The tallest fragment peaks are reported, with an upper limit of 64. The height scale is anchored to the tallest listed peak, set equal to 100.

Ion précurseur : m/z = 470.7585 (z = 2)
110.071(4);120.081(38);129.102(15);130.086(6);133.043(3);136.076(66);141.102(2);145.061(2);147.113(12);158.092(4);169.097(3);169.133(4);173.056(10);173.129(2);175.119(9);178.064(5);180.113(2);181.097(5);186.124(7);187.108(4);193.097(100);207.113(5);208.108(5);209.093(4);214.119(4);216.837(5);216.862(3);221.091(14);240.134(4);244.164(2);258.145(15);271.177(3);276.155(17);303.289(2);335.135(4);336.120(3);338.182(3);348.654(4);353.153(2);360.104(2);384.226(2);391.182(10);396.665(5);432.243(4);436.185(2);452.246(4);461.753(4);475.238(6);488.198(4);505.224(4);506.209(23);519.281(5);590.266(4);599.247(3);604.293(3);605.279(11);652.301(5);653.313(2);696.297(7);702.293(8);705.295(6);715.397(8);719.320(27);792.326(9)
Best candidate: QPPVSPTSK, 90%
Monoisotopic mass: 939.5025 Da
Precursor error: -0.1 ppm
Share of listed intensity explained: 11%
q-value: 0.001
Source protein: Ankyrin-2 (ANK2, Q01484)
Measured neutral mass: 939.502 Da
Peak assignments: 147.113 is y1; 432.243 is y4; 519.281 is y5; 715.397 is y7; 129.102 is y1-H2O; 130.086 is y1-NH3; 208.108 is b2-H2O; 209.093 is b2-NH3; 461.753 is precursor-H2O^2

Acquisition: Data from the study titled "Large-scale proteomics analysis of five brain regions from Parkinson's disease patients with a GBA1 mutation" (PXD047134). Organism(s): Homo sapiens. Sample conditions: material: brain tissue; clinical group: idiopathic Parkinson's disease. Proteolytic enzyme: trypsin. MS/MS on Q Exactive HF, fragmentation by HCD.